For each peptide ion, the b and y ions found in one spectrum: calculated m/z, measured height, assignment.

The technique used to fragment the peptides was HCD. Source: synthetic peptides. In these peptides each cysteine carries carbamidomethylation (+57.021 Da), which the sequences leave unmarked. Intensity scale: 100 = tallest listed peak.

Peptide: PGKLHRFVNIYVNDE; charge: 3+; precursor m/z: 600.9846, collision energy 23
- 148.0604=38 [y1]
- 263.0874=57 [y2]
- 283.1765=1 [b3]
- 377.1303=21 [y3]
- 468.2823=4 [b8++]
- 476.1987=6 [y4]
- 525.3038=11 [b9++]
- 533.3195=1 [b5]
- 581.8458=62 [b10++]
- 639.2620=3 [y5]
- 663.3775=100 [b11++]
- 712.9117=92 [b12++]
- 769.9332=78 [b13++]
- 827.4467=63 [b14++]
- 935.5574=1 [b8]
- 1162.6843=1 [b10]

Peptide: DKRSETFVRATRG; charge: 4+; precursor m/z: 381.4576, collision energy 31
- 200.6188=5 [b3++]
- 232.1404=1 [y2]
- 244.1292=3 [b2]
- 269.4926=2 [y7+++]
- 280.6668=5 [y5++]
- 303.1751=2 [y8+++]
- 308.6561=4 [b5++]
- 330.2010=31 [y6++]
- 333.1881=7 [y3]
- 346.1893=1 [y9+++]
- 359.1799=3 [b6++]
- 373.8683=2 [b9+++]
- 400.2303=1 [b3]
- 403.7352=85 [y7++]
- 404.2252=49 [y4]
- 427.2337=100 [y11+++]
- 431.2299=2 [b11+++]
- 454.2591=100 [y8++]
- 469.9320=66 [y12+++]
- 482.2484=2 [b8++]
- 483.2637=3 [b12+++]
- 487.2623=2 [b4]
- 518.7803=13 [y9++]
- 562.2964=24 [y10++]
- 616.3049=3 [b5]
- 864.4210=1 [b7]

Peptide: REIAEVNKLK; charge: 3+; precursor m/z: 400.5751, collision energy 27
- 147.1128=13 [y1]
- 235.6397=5 [b4++]
- 251.6710=4 [y4++]
- 260.1969=9 [y2]
- 286.1510=19 [b2]
- 300.1610=4 [b5++]
- 301.2052=16 [y5++]
- 365.7265=4 [y6++]
- 388.2918=14 [y3]
- 399.2350=70 [b3]
- 401.2451=29 [y7++]
- 470.2722=86 [b4]
- 502.3347=70 [y4]
- 527.3062=10 [b9++]
- 599.3148=100 [b5]
- 601.4032=44 [y5]
- 698.3832=14 [b6]
- 730.4457=21 [y6]
- 801.4828=6 [y7]
- 812.4261=7 [b7]

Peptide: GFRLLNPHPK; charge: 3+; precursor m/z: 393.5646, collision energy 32
- 147.1128=19 [y1]
- 181.1028=9 [b3++]
- 191.1159=6 [y3++]
- 205.0972=5 [b2]
- 237.6448=2 [b4++]
- 239.6423=21 [y4++]
- 244.1656=100 [y2]
- 361.1983=80 [b3]
- 381.2245=22 [y3]
- 399.7347=2 [b7++]
- 474.2823=46 [b4]
- 478.2773=37 [y4]
- 487.7983=4 [y8++]
- 587.3664=36 [b5]
- 592.3202=5 [y5]
- 701.4093=34 [b6]
- 705.4042=1 [y6]
- 798.4621=1 [b7]

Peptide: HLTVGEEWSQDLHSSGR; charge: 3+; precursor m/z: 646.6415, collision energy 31
- 175.1190=3 [y1]
- 232.1404=5 [y2]
- 251.1503=100 [b2]
- 272.1353=20 [y5++]
- 319.1725=15 [y3]
- 328.6774=14 [y6++]
- 352.1979=10 [b3]
- 386.1908=6 [y7++]
- 406.2045=56 [y4]
- 450.2201=5 [y8++]
- 451.2664=6 [b4]
- 476.7298=4 [b8++]
- 493.7361=17 [y9++]
- 508.2878=3 [b5]
- 520.2458=3 [b9++]
- 543.2634=52 [y5]
- 586.7758=16 [y10++]
- 637.3304=13 [b6]
- 641.7886=3 [b11++]
- 651.2971=8 [y11++]
- 656.3475=28 [y6]
- 715.8184=5 [y12++]
- 744.3291=39 [y13++]
- 766.3730=37 [b7]
- 766.8600=3 [b13++]
- 771.3744=34 [y7]
- 793.8633=16 [y14++]
- 844.3871=53 [y15++]
- 882.4028=7 [b16++]
- 899.4330=25 [y8]
- 900.9292=15 [y16++]
- 952.4523=11 [b8]
- 986.4650=51 [y9]
- 1039.4844=4 [b9]
- 1172.5443=18 [y10]
- 1282.5698=13 [b11]
- 1301.5869=7 [y11]
- 1395.6539=4 [b12]
- 1430.6295=1 [y12]
- 1487.6510=7 [y13]

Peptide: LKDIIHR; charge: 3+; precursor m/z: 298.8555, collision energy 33
- 156.5926=6 [y2++]
- 175.1190=100 [y1]
- 242.1863=4 [b2]
- 312.1779=61 [y2]
- 357.2133=13 [b3]
- 425.2619=53 [y3]
- 538.3460=38 [y4]
- 653.3729=54 [y5]